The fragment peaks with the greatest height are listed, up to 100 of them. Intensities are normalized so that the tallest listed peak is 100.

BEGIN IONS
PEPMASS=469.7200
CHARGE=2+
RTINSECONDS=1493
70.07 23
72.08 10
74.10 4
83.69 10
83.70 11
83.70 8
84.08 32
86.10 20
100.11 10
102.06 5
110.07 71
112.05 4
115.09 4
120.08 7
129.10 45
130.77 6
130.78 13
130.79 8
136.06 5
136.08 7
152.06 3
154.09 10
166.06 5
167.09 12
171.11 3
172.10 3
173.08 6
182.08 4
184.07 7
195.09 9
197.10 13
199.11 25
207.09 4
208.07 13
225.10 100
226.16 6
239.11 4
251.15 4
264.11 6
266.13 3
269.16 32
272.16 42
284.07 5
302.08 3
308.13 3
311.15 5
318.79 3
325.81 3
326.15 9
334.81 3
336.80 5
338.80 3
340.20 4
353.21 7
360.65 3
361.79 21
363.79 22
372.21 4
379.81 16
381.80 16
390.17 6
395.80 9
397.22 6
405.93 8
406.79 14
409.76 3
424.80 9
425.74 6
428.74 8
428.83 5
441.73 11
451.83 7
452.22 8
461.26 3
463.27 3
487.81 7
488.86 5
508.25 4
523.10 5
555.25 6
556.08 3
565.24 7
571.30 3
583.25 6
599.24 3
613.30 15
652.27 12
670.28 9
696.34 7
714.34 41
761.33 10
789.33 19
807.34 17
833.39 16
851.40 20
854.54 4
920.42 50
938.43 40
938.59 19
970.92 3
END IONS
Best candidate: SHTSEGAHL [firm]
Modified residues: none; Molecular formula: C38H59N13O15; Share of listed intensity explained: 40%; Cleavages seen: 7 of 8; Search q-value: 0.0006; From protein: Protein NDRG1 (NDRG1, Q92597); Protein's organism: Homo sapiens
Ions assigned:
86.10  imm L/I
102.06  imm E
110.07  imm H
197.10  a2
207.09  b2-18
225.10  b2
251.15  y2-18
266.13  internal GAH
269.16  y2
308.13  b3-18
326.15  b3
340.20  y3
397.22  y4
508.25  y5-18
599.24  b6
613.30  y6
652.27  b7-18
670.28  b7
696.34  y7-18
714.34  y7
789.33  b8-18
807.34  b8
833.39  y8-18
851.40  y8
938.43  parent

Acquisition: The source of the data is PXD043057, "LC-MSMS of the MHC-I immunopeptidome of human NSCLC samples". Derived from Homo sapiens. Sample details: material: lung tumor tissue; clinical group: non-small cell lung carcinoma; extract: MHC class I immunoprecipitation (W6/32), eluted peptides. The experiment did not involve protease digestion of the sample. Recorded on orbitrap.